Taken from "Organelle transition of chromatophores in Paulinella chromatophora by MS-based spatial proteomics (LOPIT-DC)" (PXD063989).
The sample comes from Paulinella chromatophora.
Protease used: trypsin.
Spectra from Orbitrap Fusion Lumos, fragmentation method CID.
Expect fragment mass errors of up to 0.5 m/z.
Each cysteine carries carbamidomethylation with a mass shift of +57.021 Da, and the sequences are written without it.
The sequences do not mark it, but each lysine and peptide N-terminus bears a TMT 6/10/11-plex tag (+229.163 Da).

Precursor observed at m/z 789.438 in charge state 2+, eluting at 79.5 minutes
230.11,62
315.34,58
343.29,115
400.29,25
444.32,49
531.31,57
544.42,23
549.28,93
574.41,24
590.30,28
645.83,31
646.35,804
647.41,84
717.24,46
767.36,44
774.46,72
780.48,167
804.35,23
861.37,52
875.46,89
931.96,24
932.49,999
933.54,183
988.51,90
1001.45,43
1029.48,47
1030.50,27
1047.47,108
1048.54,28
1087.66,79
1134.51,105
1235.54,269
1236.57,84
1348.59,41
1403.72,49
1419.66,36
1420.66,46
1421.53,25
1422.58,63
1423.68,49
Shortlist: {"ITSN(+0.98)ASAIVSSAAR": "confident, 99%"}
Formula: C63[13C]4H117N18[15N]O24
Bond coverage: 10 of 13
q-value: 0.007
From protein: Phycocyanin beta subunit (cpcB, B1X534)
Protein positions: 44-57
Residues the ladder does not order: S10-A13
Fragment ions: y(6) = 590.30, y(8) = 774.46, y(9) = 861.37, y(10) = 932.49, y(11) = 1047.47, y(12) = 1134.51, y(13) = 1235.54, b(1) = 343.29, b(2) = 444.32, b(3) = 531.31, b(4) = 646.35, b(5) = 717.24, b(6) = 804.35, b(7) = 875.46, b(8) = 988.51, b(9) = 1087.66, b(13) = 1403.72, y(11)-18 = 1029.48, a(1) = 315.34, precursor-18^2 = 780.48, b(4) 13C = 647.41, y(10) 13C = 933.54, y(11) 13C = 1048.54, y(13) 13C = 1236.57